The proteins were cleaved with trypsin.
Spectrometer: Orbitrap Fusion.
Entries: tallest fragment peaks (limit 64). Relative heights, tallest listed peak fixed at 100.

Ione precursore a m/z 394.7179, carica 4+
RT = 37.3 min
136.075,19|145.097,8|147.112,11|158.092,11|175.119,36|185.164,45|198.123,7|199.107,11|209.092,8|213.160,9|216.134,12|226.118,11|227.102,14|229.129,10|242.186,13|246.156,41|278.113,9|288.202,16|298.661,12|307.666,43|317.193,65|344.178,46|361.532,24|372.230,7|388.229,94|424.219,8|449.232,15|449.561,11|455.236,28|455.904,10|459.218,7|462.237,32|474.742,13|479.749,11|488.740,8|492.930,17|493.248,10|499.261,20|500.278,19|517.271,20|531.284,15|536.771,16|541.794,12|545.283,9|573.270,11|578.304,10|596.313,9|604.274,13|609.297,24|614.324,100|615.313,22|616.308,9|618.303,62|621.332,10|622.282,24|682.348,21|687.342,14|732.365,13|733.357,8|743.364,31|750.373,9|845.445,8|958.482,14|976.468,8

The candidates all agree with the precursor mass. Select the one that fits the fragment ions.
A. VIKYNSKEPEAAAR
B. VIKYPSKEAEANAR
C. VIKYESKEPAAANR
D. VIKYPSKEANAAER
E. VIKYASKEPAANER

Best fit: A
The b and y ion matches total 15 for A, 8 for B, 7 for C, 7 for D and 7 for E.

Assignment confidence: 0.99
Marked peaks: 614.324 (y(6)), 388.229 (y(4)), 317.193 (y(3)), 618.303 (y(11)(2+)), 185.164 (a(2)), 307.666 (y(6)(2+)), 246.156 (y(2)), 175.119 (y(1)), 743.364 (y(7)), 455.236 (y(12)(3+)), 609.297 (y(11)-18(2+)), 682.348 (y(12)(2+)), 517.271 (y(5)), 499.261 (y(5)-18), 136.075 (Imm-Y), 492.930 (y(13)(3+)), 536.771 (y(10)(2+)), 227.102 (int EP), 242.186 (int IK), 216.134 (int SK), 298.661 (y(6)-18(2+)), 199.107 (int EP-28), 479.749 (y(9)(2+)), 158.092 (y(1)-17), 229.129 (y(2)-17), 621.332 (b(11)-18(2+)), 596.313 (y(6)-18), 278.113 (int YN), 213.160 (b(2)), 209.092 (int EP-18), 198.123 (int SK-18), 459.218 (int NSKE)